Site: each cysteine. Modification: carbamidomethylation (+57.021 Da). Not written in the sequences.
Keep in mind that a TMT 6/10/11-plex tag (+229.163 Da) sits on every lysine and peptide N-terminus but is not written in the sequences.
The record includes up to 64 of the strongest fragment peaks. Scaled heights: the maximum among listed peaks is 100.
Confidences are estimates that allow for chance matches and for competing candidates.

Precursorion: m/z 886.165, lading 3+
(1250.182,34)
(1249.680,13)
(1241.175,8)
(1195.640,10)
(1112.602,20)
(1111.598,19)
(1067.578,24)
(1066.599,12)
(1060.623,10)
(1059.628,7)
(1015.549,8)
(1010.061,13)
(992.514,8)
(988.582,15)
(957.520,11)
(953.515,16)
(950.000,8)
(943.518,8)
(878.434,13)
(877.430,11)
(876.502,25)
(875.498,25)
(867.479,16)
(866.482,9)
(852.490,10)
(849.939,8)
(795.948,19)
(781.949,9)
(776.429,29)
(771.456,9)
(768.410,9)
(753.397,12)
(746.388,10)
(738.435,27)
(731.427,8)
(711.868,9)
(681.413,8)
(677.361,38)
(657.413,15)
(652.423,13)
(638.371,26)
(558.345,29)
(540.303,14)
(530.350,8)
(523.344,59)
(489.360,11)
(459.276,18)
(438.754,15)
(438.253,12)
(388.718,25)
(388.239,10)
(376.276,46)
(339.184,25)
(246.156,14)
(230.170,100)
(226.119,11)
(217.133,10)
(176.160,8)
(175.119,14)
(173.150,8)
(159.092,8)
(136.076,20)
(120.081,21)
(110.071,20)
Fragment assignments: 376.276 = y1 +K | 523.344 = y2 +F | 638.371 = y3 +D | 753.397 = y4 +D | 866.482 = y5 +L | 953.515 = y6 +S | 1066.599 = y7 +L | 1195.640 = y8 +E | 943.518 = y12^2+ | 388.239 = b2 +GT | 459.276 = b3 +A | 558.345 = b4 +V | 657.413 = b5 +V | 771.456 = b6 +N | 957.520 = b8 +GE | 731.427 = b10^2+ +FK | 795.948 = b11^2+ +E | 852.490 = b12^2+ +L | 1010.061 = b15^2+ +SLD | 1067.578 = b16^2+ +D | 530.350 = a4 | 120.081 = F immonium | 230.170 = intact tag
Possible sequences:
1) GTAVVNGEFKELSLDDFK | 99%
Chemical formula: C112[13C]12H197N24[15N]3O36
Theoretical neutral mass: 2655.4728 Da
Share of listed intensity explained: 45%
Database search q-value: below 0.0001
Residues the ladder does not order: G1-T2, G7-E8, F9-K10
Probably mixed in: YFHVVIAGPQDSPFEGGTFK, 3+, precursor 885.47. Ions: 540.303 = b2 | 677.361 = b3 | 681.413 = y4 | 738.435 = y5 | 776.429 = b4 | 867.479 = y6 | 875.498 = b5 | 988.582 = b6 | 1111.598 = y8

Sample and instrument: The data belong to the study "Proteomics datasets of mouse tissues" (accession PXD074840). Species sampled: Mus musculus. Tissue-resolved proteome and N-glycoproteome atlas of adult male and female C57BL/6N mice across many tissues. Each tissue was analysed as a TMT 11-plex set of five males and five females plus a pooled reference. Sample conditions: strain: C57BL/6N; sex: male and female mixed in TMT set. Peptides were generated by digestion with trypsin. MS/MS on Orbitrap Exploris 240, fragmentation by HCD.